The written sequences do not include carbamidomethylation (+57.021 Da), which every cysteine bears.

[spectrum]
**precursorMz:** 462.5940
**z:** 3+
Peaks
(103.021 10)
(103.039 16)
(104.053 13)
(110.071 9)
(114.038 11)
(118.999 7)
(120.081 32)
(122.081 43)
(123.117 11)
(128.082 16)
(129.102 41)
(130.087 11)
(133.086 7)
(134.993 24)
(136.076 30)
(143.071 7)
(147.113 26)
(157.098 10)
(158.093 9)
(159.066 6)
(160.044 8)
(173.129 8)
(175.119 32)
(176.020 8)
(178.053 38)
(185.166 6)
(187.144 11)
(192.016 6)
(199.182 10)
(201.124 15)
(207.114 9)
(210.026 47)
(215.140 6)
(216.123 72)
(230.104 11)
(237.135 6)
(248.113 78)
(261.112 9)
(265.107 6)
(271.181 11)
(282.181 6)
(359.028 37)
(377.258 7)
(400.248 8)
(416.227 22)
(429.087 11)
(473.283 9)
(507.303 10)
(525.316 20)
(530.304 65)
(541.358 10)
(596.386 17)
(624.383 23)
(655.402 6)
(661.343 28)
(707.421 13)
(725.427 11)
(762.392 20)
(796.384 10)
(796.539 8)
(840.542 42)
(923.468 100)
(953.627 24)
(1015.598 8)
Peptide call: ARPLSVTMGNAIR, 99%
Modified residues: none
Elemental formula: C58H104N20O17S
Monoisotopic mass: 1384.7609 Da
Bonds covered: 6 of 12
Residues whose order the peaks leave open: A1-S5, N10-I12
Ions assigned:
- 530.304: y5
- 175.119: y1
- 661.343: y6
- 624.383: b6
- 762.392: y7
- 525.316: b5
- 596.386: a6
- 707.421: b7-18
- 104.053: imm M
- 725.427: b7
- 507.303: b5-18
- 473.283: y4
- 158.093: y1-17

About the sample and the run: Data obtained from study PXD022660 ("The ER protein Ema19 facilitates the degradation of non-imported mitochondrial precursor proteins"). The study covers Chlamydomonas reinhardtii and Saccharomyces cerevisiae. Conditions of this sample: material: cell lysate; medium: full medium with 2% glucose; extract: GFP-Trap co-immunoprecipitation, on-bead tryptic digest. Proteins were subjected to digestion with trypsin. Which instrument? Q Exactive HF. The peak lists were processed by MaxQuant, which moves fragments of known charge to their 1+ m/z.